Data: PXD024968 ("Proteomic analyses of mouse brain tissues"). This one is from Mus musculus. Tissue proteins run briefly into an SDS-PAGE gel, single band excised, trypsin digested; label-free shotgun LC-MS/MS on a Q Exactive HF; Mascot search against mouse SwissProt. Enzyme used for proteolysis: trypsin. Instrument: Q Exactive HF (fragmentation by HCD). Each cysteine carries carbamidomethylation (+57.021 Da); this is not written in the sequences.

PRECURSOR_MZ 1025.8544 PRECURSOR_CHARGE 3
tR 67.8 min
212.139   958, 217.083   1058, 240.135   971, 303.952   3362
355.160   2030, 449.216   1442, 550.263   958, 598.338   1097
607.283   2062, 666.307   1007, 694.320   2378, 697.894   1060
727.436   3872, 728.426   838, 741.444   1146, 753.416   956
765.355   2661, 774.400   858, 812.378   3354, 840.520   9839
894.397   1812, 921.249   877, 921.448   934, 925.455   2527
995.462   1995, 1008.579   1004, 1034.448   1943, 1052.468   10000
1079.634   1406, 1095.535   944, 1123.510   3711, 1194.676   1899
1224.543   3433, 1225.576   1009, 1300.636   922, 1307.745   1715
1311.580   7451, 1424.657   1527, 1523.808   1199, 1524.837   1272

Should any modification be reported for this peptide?
No modification to report.

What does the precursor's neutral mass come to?
By the relation M = (m/z − 1.00728) × 3, M is 3074.541 Da.

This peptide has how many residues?
31 residues in total.

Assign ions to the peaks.
449.216: y4, 550.263: y5 +T, 607.283: y6 +G, 694.320: y7 +S, 765.355: y8 +A, 894.397: y9 +E, 995.462: y10 +T, 1052.468: y11 +G, 1123.510: y12 +A, 1224.543: y13 +T, 1311.580: y14 +S, 1424.657: y15 +I, 727.436: b7, 840.520: b8 +I, 1079.634: b11 +PAA, 1194.676: b12 +D, 1307.745: b13 +L, 697.894: b14++ +S, 1523.808: b15 +E, 1034.448: y11-H2O, 753.416: b15-H2O++, 217.083: internal SE, 240.135: internal PAA, 355.160: internal PAAD

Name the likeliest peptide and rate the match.
VSLAEKVIPAADLSEQISTAGTEASGTGNMK (near certain)

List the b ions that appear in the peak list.
b7, b8, b11, b12, b13, b14 and b15.

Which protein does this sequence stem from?
Glycogen phosphorylase, muscle form (Pygm, Q9WUB3), residues 651 to 681; it is shared, with other genes numbering 1.